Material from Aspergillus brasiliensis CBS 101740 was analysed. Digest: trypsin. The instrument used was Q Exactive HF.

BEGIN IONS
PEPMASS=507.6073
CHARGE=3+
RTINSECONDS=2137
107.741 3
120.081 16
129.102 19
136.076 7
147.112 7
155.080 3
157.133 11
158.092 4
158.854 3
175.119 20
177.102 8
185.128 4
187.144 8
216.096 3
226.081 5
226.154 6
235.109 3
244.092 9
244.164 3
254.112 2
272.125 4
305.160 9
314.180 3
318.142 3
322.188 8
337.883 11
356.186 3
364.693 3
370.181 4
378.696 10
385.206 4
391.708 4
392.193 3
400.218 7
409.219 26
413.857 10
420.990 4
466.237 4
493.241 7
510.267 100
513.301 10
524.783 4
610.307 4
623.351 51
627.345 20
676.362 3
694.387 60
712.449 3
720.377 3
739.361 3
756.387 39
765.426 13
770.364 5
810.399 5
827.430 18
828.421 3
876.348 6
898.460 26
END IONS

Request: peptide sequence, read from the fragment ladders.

Precursor record: m/z 507.6073 | charge 3+ | neutral mass 1519.800 Da.

y ions in order from the C-terminus, measured from water plus a proton (19.018):
y1 175.119: +156.101 = R
y2 322.188: +147.069 = F
y3 409.219: +87.031 = S
y4 510.267: +101.048 = T
y5 623.351: +113.084 = L/I
y6 694.387: +71.036 = A
y7 765.426: +71.039 = A
Gap from the last y ion to MH+: 755.38 = an unresolved gap

Stepping through the b ions from the N-terminus, beginning from a proton (1.007):
b2 226.154: +225.147 = a gap consistent with K + P
b4 400.218: +174.064 = a mass that would fit S + S
b5 513.301: +113.083 = L/I
b6 627.345: +114.044 = N
b7 756.387: +129.042 = E
b8 827.430: +71.043 = A
b9 898.460: +71.030 = A

Putting the steps together: {225.147}{174.064}LNEAALTSFR. This is not a full sequence. Any L could be I.

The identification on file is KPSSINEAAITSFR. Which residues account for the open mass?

225.147 = KP (calculated 225.148)
174.064 = SS (calculated 174.064)
Calculated mass 1519.799 Da; observed 1519.800 Da.

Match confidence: 99%
Peak labels: 510.267 y4+, 694.387 y6+, 623.351 y5+, 756.387 b7+, 409.219 y3+, 898.460 b9+, 175.119 y1+, 627.345 b6+, 827.430 b8+, 120.081 imm. F, 765.426 y7+, 157.133 internal AI-CO, 513.301 b5+, 378.696 b7++, 244.092 internal NE, 305.160 y2-NH3+, 322.188 y2+, 400.218 b4+, 493.241 y4-NH3+, 226.154 b2+, 810.399 b8-NH3+, 226.081 internal NE-H2O, 370.181 b7-NH3++, 185.128 internal AI, 272.125 internal PSS, 158.092 y1-NH3+, 385.206 internal PSSI, 739.361 b7-NH3+, 314.180 b6++, 392.193 y3-NH3+, 216.096 internal NE-CO, 235.109 internal SF, 254.112 internal PSS-H2O